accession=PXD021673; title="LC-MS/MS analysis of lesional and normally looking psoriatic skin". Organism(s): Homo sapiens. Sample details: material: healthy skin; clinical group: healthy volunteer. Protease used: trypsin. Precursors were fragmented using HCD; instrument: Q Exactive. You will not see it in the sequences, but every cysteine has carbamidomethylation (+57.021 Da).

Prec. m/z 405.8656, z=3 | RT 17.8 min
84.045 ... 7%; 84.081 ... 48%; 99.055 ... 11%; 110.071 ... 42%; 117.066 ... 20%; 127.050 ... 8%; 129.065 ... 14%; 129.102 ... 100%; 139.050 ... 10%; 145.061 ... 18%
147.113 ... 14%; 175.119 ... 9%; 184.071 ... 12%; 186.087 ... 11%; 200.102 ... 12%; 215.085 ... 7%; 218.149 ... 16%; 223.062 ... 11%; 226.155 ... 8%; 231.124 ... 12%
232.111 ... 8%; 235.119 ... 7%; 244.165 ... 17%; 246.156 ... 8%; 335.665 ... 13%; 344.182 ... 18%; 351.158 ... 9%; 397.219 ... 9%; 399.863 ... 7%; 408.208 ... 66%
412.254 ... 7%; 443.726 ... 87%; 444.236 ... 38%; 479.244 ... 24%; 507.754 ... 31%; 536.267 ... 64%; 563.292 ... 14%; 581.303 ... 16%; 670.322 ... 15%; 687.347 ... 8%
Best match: GSGGAAGAP(ox)GERGR, probability 0.70 or none of these, probability 0.30
Observed mass: 1214.575 Da
Explained peaks:
  175.119 y1
  687.347 y6
  344.182 y6(2+)
  408.208 y8(2+)
  443.726 y9(2+)
  479.244 y10(2+)
  507.754 y11(2+)
  536.267 y12(2+)
  145.061 b2
  670.322 y6-NH3
  335.665 y6-NH3(2+)
  127.050 b2-H2O
  184.071 b3-H2O
  117.066 a2
  399.863 p-H2O(3+)
  129.065 int(GA)
  186.087 int(GGA)
  200.102 int(GAA)
  84.045 E-H2O immonium